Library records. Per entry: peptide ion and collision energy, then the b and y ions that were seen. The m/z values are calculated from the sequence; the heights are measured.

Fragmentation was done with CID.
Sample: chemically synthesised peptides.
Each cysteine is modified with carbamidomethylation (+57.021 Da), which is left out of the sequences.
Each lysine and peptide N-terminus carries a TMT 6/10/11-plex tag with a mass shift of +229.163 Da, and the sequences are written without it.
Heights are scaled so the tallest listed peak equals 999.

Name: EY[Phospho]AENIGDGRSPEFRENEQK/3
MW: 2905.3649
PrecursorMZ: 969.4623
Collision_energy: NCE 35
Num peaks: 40
359.213 40 b1
376.276 40 y1
504.334 80 y2
516.785 20 y6++
590.320 270 y7++
602.242 20 b2
633.377 10 y3
673.280 20 b3
703.367 240 y9++
747.420 170 y4
751.330 20 b11++
802.322 90 b4
824.934 70 y11++
853.445 999 y12++
864.377 70 b13++
876.462 50 y5
910.958 100 y13++
916.365 220 b5
939.469 150 y14++
996.011 50 y15++
1015.962 30 b15++
1029.449 70 b6
1032.564 20 y6
1053.032 130 y16++
1080.484 30 b16++
1086.471 20 b7
1117.554 20 y17++
1137.505 20 b17++
1153.072 120 y18++
1179.632 100 y7
1201.498 669 b8
1258.519 20 b9
1266.056 20 b19++
1274.587 20 y19++
1308.675 20 y8
1405.727 50 y9
1414.620 20 b10
1501.652 10 b11
1648.860 20 y11
1727.748 20 b13

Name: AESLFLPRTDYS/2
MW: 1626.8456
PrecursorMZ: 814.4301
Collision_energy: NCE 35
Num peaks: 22
301.207 30 b1
384.140 20 y3
430.250 50 b2
499.751 10 y8++
517.282 40 b3
556.293 20 y9++
572.340 50 b8++
599.809 20 y10++
622.864 20 b9++
630.366 70 b4
641.289 20 y5
680.377 999 b10++
738.342 90 y6
761.909 210 b11++
777.434 170 b5
851.426 30 y7
890.518 160 b6
998.494 50 y8
1111.578 20 y9
1143.672 30 b8
1198.610 50 y10
1327.653 30 y11

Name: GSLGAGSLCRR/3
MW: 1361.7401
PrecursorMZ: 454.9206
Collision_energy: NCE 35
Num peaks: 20
175.119 90 y1
287.192 10 b1
302.671 30 y4++
331.220 10 y2
346.187 30 y5++
374.224 100 b2
410.216 30 y7++
438.727 120 y8++
487.308 90 b3
491.251 40 y3
495.269 40 y9++
538.785 40 y10++
544.329 360 b4
594.821 360 b10++
604.335 999 y4
615.366 120 b5
672.388 120 b6
759.420 90 b7
872.504 20 b8
1032.535 10 b9

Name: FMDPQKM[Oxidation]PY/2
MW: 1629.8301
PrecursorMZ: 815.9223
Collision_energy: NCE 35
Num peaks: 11
377.239 50 b1
508.279 50 b2
603.341 80 b6++
623.306 999 b3
676.859 140 b7++
725.385 20 b8++
848.417 20 b5
1008.539 490 y6
1123.566 20 y7
1205.675 10 b6
1254.606 20 y8

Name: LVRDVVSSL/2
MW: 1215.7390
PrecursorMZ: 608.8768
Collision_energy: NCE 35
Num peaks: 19
219.134 70 y2
306.166 50 y3
343.254 110 b1
357.229 999 b4++
405.234 10 y4
406.763 150 b5++
442.323 440 b2
456.297 300 b6++
499.813 450 b7++
504.303 30 y5
543.329 639 b8++
598.424 20 b3
713.451 140 b4
775.431 60 y7
812.519 80 b5
874.499 180 y8
911.588 240 b6
998.620 100 b7
1085.652 30 b8